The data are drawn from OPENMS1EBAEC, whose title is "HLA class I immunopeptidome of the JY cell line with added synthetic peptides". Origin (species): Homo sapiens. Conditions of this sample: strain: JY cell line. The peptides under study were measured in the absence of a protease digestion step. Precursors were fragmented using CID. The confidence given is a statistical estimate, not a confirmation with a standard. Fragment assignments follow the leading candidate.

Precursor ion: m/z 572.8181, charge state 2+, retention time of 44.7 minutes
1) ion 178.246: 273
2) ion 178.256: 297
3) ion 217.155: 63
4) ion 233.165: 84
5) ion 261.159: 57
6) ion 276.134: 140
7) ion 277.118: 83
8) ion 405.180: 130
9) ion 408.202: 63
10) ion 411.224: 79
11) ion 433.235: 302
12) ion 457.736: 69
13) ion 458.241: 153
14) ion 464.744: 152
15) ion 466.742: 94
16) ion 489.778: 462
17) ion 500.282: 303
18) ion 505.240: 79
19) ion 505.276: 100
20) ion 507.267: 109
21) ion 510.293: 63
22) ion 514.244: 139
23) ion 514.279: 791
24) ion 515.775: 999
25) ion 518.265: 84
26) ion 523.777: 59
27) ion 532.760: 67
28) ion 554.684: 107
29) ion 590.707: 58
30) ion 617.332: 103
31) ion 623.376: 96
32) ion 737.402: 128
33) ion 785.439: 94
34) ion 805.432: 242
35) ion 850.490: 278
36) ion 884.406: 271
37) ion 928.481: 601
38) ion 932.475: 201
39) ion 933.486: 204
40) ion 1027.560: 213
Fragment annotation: 217.155 y2+ +VV | 785.439 y7+ | 932.475 y8+ +M[+15.9949] | 466.742 y8++ | 617.332 b5+ | 928.481 b8+ +PDV | 464.744 b8++ | 514.279 b9++ +V | 510.293 y5-H2O+ | 457.736 y8-H2O++ | 505.276 b9-H2O++ | 405.180 internal-M[+15.9949]EK | 411.224 internal-PDVV | 518.265 internal-LM[+15.9949]EK
Suggested sequence: VLM[+15.9949]EKPDVVV
ID confidence: 0.99
Mods: oxidation on M3; Chemical formula: C51H89N11O16S; Calculated monoisotopic mass: 1143.6209 Da; Share of listed intensity explained: 33%; Cleavages seen: 5 of 9; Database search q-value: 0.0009; Taxon: Homo sapiens; Neutral mass: 1143.622 Da
Likely interfering peptide: IPQGGRGAIQF/2 at m/z 572.32, with 737.402 b8+ | 805.432 y8+ | 850.490 b9+ | 933.486 y9+